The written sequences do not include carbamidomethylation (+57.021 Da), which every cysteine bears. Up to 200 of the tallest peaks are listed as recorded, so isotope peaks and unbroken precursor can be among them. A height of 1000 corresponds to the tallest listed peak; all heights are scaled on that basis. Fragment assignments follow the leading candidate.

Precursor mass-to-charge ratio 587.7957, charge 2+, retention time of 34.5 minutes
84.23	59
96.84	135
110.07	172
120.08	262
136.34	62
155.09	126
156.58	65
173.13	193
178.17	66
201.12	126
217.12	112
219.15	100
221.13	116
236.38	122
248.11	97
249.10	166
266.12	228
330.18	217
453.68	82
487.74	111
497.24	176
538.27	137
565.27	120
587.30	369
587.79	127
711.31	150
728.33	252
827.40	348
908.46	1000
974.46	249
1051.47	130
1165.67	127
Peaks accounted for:
827.40,y7
120.08,imm F
728.33,y6
974.46,y8
330.18,b3-H2O
173.13,a2
110.07,imm H
711.31,y6-NH3
538.27,y9++
201.12,b2
217.12,y2-NH3
487.74,y8++
Hits:
1. VTFVQDNHSK - 90%
Molecular formula: C51H79N15O17
Calculated mass: 1173.5778 Da
Intensity explained: 40%
Backbone bonds with an ion: 4 of 9
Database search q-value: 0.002
Stretches of unproven order: Q5-K10

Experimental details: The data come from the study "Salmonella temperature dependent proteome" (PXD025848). The sample was taken from Salmonella enterica subsp. enterica serovar Typhimurium str. 14028S. Sample conditions: strain: 14028s (NCTC 12023); genotype: wild type; material: whole cell lysate; treatment: growth temperature 20 °C; medium: LB medium. The sample was digested using trypsin. Instrument: Q Exactive.